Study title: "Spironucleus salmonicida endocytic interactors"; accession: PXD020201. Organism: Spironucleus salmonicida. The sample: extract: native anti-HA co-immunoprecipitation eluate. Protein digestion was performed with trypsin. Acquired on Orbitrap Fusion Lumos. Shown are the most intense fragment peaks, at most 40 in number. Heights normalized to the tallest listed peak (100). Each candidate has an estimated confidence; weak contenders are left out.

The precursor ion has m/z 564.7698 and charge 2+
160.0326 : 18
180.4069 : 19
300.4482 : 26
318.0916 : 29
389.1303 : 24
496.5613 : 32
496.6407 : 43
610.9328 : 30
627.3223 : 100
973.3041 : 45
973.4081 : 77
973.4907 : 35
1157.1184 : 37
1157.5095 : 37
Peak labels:
ion	m/z
b3	318.09
b4	389.13
y5	627.32
Best match: SDDAIAYFAR
Probability: 0.90
Formula: C50H73N13O17 | Theoretical neutral mass: 1127.5247 Da | Matched intensity: 28% | Cleavages seen: 3 of 9 | Protein match: Dynein heavy chain (SS50377_18281, V6LE55) | Taxon: Spironucleus salmonicida | Order taken from the database: S1-D3, A6-R10